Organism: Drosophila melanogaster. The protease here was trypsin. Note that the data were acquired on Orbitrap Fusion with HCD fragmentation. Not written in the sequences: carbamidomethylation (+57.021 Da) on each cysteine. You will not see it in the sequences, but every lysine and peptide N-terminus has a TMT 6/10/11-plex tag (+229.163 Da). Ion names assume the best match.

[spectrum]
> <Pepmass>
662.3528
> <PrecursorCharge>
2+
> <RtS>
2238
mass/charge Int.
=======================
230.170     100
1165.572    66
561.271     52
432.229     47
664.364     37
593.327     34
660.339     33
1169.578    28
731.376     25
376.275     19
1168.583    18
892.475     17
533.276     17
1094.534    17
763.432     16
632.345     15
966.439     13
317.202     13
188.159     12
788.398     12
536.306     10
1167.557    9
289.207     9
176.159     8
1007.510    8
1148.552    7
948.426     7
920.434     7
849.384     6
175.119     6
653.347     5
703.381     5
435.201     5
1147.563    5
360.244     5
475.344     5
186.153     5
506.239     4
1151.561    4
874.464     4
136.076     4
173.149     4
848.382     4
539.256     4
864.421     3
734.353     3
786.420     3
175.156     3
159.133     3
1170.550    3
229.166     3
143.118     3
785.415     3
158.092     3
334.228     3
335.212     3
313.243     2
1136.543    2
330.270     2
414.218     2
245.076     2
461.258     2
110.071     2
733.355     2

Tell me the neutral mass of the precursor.
1322.691 Da; that is (m/z − 1.00728) times 2.

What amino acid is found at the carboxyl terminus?
Lysine, K.

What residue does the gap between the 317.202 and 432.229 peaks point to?
A residue mass of 115.027, that of aspartate (D), matches the observed gap of 115.027.

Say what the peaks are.
m/z 376.28: y1 +K
m/z 536.31: y2 +C
m/z 593.33: y3 +G
m/z 664.36: y4 +A
m/z 763.43: y5 +V
m/z 892.48: y6 +E
m/z 1007.51: y7 +D
m/z 317.20: b1 +S
m/z 432.23: b2 +D
m/z 561.27: b3 +E
m/z 660.34: b4 +V
m/z 731.38: b5 +A
m/z 788.40: b6 +G
m/z 948.43: b7 +C
m/z 874.46: y6-H2O
m/z 414.22: b2-H2O
m/z 289.21: a1
m/z 533.28: a3
m/z 632.35: a4
m/z 703.38: a5
m/z 920.43: a7
m/z 653.35: precursor-H2O++
m/z 245.08: internal-DE
m/z 230.17: cleaved tag

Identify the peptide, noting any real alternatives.
* SDEVAGCK (very strong, 99%)

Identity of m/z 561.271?
Identity of m/z 561.271: b3 - the first 3 residues (SDE), charge 1+.

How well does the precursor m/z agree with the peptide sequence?
The computed m/z is 662.3526; the error is therefore +0.3 ppm.